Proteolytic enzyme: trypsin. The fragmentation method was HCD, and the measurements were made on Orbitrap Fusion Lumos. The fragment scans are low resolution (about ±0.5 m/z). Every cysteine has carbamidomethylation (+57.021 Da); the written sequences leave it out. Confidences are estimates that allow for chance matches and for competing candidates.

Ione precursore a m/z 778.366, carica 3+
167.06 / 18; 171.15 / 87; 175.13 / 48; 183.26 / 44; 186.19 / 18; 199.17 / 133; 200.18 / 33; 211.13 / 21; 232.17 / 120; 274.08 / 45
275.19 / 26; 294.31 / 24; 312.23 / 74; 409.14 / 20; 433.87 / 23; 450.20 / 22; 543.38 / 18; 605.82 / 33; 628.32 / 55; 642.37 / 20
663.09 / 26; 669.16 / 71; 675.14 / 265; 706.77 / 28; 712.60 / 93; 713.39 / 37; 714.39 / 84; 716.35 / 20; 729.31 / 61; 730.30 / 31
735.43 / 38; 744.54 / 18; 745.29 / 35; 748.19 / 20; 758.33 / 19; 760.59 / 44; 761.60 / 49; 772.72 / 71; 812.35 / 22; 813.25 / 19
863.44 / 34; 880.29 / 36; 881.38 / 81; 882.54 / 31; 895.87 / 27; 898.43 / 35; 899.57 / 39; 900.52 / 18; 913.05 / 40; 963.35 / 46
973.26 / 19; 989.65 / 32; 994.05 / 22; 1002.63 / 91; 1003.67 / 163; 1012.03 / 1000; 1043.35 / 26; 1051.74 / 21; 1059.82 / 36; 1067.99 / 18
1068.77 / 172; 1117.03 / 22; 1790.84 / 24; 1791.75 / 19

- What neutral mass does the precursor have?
  The calculation (m/z − 1.00728) × 3 returns 2332.076 Da.

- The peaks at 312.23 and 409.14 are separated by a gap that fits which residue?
  The spacing of 96.91 matches proline (P), whose residue mass is 97.05.

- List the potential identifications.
  TPLPTVNERDTENHTSHGDGR, probability 99%

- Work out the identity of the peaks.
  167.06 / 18 ?; 171.15 / 87 a2; 175.13 / 48 y1; 183.26 / 44 ?; 186.19 / 18 ?; 199.17 / 133 b2; 200.18 / 33 ?; 211.13 / 21 ?; 232.17 / 120 y2; 274.08 / 45 ?
275.19 / 26 ?; 294.31 / 24 ?; 312.23 / 74 b3; 409.14 / 20 b4; 433.87 / 23 y8++; 450.20 / 22 ?; 543.38 / 18 ?; 605.82 / 33 y11++; 628.32 / 55 y6; 642.37 / 20 y17+++
663.09 / 26 ?; 669.16 / 71 ?; 675.14 / 265 ?; 706.77 / 28 ?; 712.60 / 93 y19+++; 713.39 / 37 ?; 714.39 / 84 b20-H2O+++; 716.35 / 20 ?; 729.31 / 61 y7; 730.30 / 31 y7 iso1
735.43 / 38 ?; 744.54 / 18 ?; 745.29 / 35 ?; 748.19 / 20 ?; 758.33 / 19 ?; 760.59 / 44 ?; 761.60 / 49 ?; 772.72 / 71 ?; 812.35 / 22 ?; 813.25 / 19 ?
863.44 / 34 ?; 880.29 / 36 ?; 881.38 / 81 ?; 882.54 / 31 ?; 895.87 / 27 ?; 898.43 / 35 ?; 899.57 / 39 ?; 900.52 / 18 ?; 913.05 / 40 ?; 963.35 / 46 ?
973.26 / 19 ?; 989.65 / 32 ?; 994.05 / 22 b18++; 1002.63 / 91 y18-H2O++; 1003.67 / 163 ?; 1012.03 / 1000 ?; 1043.35 / 26 ?; 1051.74 / 21 b19++; 1059.82 / 36 ?; 1067.99 / 18 ?
1068.77 / 172 ?; 1117.03 / 22 ?; 1790.84 / 24 ?; 1791.75 / 19 ?

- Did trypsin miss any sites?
  missed=1; after R9.

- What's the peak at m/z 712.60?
  It is y19+++ at m/z 712.60: the last 19 residues (LPTVNERDTENHTSHGDGR), charge 3+.

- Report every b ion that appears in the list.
  b2, b3, b4, b18 and b19.